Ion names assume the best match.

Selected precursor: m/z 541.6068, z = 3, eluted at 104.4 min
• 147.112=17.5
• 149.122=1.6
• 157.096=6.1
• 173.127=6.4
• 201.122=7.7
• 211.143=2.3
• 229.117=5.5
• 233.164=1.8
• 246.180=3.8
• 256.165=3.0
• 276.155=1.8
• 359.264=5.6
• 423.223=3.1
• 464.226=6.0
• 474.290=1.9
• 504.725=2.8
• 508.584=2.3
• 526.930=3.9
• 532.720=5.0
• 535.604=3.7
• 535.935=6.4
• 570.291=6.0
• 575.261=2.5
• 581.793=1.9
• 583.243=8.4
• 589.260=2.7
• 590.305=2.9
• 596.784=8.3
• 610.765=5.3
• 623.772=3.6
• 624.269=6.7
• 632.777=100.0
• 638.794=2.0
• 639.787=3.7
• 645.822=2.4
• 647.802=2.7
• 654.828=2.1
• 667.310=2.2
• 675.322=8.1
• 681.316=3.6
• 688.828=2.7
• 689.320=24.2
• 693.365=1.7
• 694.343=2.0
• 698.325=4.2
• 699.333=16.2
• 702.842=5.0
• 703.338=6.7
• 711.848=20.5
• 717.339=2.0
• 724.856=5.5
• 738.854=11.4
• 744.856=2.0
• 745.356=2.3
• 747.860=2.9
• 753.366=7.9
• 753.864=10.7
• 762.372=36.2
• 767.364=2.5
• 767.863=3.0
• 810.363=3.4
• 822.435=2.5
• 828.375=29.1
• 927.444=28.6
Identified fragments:
762.37: y13^2
711.85: y12^2
147.11: y1
753.86: y13-17^2
753.37: y13-18^2
201.12: b2
703.34: y12-17^2
535.94: p-17^3
173.13: a2
359.26: y3
702.84: y12-18^2
246.18: y2
535.60: p-18^3
645.82: y11-18^2
508.58: y13^3
654.83: y11^2
474.29: y4
Suggested sequence: VTNENAQQILDIVK with a calcium ion in place of two protons (+37.947 Da); the site is not settled
Chance of being right: 90%
Protein: D-galactose/methyl-galactoside binding periplasmic protein MglB (CLOSTASPAR_03035, C0D198)
Taxon: [Clostridium] asparagiforme
Neutral mass: 1621.799 Da

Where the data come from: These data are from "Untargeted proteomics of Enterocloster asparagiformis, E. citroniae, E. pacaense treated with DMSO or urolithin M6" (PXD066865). Recorded for this sample: material: cell lysate; treatment: vehicle (DMSO); time: 4 h. Proteolysis: trypsin. Measurements were performed with Orbitrap Fusion as the instrument.